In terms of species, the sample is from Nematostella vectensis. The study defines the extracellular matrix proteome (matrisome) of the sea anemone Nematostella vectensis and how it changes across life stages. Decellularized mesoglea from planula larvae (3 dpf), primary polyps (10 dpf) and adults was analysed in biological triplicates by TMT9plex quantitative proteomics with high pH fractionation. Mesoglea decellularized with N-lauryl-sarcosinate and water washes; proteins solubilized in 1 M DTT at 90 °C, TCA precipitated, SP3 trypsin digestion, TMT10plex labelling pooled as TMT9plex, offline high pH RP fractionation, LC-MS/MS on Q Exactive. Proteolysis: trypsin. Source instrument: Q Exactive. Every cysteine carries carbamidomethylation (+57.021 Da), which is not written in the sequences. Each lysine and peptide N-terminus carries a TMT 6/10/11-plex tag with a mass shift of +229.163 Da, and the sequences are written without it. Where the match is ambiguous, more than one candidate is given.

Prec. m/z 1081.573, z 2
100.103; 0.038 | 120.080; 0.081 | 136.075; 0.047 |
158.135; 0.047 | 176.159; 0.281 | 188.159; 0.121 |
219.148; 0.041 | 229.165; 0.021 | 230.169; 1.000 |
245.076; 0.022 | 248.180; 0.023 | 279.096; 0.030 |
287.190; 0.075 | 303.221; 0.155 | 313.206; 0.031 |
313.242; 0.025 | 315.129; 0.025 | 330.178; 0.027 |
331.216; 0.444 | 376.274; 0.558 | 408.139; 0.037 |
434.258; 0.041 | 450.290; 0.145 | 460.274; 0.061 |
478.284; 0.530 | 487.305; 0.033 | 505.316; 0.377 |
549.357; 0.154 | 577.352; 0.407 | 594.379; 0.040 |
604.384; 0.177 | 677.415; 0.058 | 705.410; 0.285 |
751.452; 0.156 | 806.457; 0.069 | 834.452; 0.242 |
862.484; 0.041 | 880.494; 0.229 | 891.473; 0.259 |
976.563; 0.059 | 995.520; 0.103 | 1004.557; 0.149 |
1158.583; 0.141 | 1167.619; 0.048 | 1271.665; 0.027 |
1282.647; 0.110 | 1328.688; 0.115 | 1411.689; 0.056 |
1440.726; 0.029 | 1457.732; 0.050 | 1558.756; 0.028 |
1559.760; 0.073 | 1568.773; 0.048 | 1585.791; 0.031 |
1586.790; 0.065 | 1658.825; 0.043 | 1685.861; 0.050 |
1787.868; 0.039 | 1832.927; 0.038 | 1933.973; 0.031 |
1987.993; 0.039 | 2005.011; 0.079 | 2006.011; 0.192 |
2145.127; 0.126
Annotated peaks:
376.274	y1
505.316	y2
604.384	y3
751.452	y4
880.494	y5
995.520	y6
1158.583	y7
1271.665	y8
1328.688	y9
1457.732	y10
1585.791	y11
331.216	b1
478.284	b2
577.352	b3
705.410	b4
834.452	b5
891.473	b6
1004.557	b7
1167.619	b8
1282.647	b9
1411.689	b10
1558.756	b11
487.305	y2-H2O
862.484	y5-H2O
1568.773	y11-NH3
460.274	b2-H2O
303.221	a1
450.290	a2
549.357	a3
677.415	a4
806.457	a5
976.563	a7
245.076	internal DE
279.096	internal YD
315.129	internal QEG
408.139	internal YDE
120.080	Imm-F
136.075	Imm-Y
230.169	cleaved tag
Peptide candidates:
1. TFVQEGIYDEFVEK (confidence 99%)
Modifications: only the fixed ones
Elemental formula: C95[13C]8H154N18[15N]2O30
Monoisotopic mass: 2161.1349 Da
Bond coverage: 13 of 13
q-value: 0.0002
From protein: Aldehyde dehydrogenase domain-containing protein (NEMVEDRAFT_v1g179476, A7RLS5)
Location: 331-344
Residues the ladder does not order: none